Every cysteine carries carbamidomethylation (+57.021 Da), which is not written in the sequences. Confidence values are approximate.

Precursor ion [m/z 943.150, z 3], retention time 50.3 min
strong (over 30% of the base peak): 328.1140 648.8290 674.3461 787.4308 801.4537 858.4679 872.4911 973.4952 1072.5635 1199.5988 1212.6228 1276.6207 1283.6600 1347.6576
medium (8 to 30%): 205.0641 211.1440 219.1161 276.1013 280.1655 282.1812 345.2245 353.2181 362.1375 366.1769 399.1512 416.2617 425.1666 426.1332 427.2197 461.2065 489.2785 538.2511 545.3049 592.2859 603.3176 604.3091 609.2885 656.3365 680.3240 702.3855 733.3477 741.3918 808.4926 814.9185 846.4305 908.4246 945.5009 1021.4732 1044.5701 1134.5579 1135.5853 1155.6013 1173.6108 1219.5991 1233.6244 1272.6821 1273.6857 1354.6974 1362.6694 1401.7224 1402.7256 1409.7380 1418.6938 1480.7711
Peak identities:
  345.2245 y3 +GIR
  416.2617 y4 +A
  545.3049 y5 +E
  674.3461 y6 +E
  787.4308 y7 +L
  858.4679 y8 +A
  973.4952 y9 +D
  1072.5635 y10 +V
  1219.5991 y11 +M[Oxidation]
  1276.6207 y12 +G
  1347.6576 y13 +A
  1418.6938 y14 +A
  814.9185 y16(2+) +PL
  603.3176 b5
  702.3855 b6 +V
  801.4537 b7 +V
  872.4911 b8 +A
  1199.5988 b11 +PDD
  648.8290 b12(2+) +P
  1409.7380 b13 +L
  1480.7711 b14 +A
  656.3365 y6-H2O
  1155.6013 y11-CH4SO
  1212.6228 y12-CH4SO
  1283.6600 y13-CH4SO
  1354.6974 y14-CH4SO
  808.4926 b8-CH4SO
  205.0641 internal-GM[Oxidation]
  211.1440 internal-PL
  276.1013 internal-AGM[Oxidation]
  282.1812 internal-PLA
  328.1140 internal-PDD
  353.2181 internal-PLAA
  362.1375 internal-DM[Oxidation]V
  399.1512 internal-APDD
  425.1666 internal-PDDP
  461.2065 internal-DM[Oxidation]VV
  538.2511 internal-PDDPL
  609.2885 internal-PDDPLA
Proposed peptide: KIDM[Oxidation]VVVAPDDPLAAGM[Oxidation]VDALEEAGIR
Confidence: firm, 99%
Modifications: oxidation on M4 and oxidation on M17
Calculated mass: 2826.4143 Da
Matched intensity: 77%
Bonds covered: 18 of 26
Species: Acetivibrio thermocellus
Neutral mass: 2826.428 Da
Order not fixed by the main ion series: K1-V5, P9-D11, G25-R27

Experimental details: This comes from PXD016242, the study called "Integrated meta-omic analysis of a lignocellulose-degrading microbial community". The protease here was trypsin. Instrument used: Q Exactive. Fragmentation used: HCD.